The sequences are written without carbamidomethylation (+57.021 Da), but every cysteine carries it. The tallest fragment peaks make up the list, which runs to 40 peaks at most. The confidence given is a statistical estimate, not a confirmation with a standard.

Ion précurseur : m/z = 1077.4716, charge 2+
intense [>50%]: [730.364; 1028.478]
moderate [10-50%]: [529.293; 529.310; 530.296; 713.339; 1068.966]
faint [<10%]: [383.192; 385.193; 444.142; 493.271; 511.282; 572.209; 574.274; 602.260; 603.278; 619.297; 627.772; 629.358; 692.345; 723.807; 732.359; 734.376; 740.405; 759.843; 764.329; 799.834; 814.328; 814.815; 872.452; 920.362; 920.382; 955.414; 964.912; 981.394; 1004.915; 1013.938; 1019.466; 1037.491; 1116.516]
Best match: RDCAVKPCQS[Phospho]DEVPDGIK
Chance of being right: 0.90
Modified residues: phosphorylation on S10
Molecular formula: C84H141N26O34PS2
Explained intensity: 57%
Bonds covered: 4 of 17
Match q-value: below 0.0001
Source protein: ERO1-like protein alpha (ERO1A, Q96HE7)
Position in protein: 97-114
Organism: Homo sapiens
Order not fixed by the main ion series: R1-V5, P7-S10, D11-V13, P14-K18
Peak labels: 529.293 y5 | 872.452 y8 | 602.260 b5 | 730.364 b6 | 511.282 y5-H2O | 713.339 b6-NH3 | 764.329 b13-H3PO4++ | 955.414 b17-H3PO4++ | 574.274 a5 | 1028.478 precursor-H3PO4++ | 1068.966 precursor-NH3++ | 383.192 internal-PDGI

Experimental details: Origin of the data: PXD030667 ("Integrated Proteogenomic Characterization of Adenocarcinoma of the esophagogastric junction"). Species sampled: Homo sapiens. Proteins were subjected to digestion with trypsin. The data come from autoflex.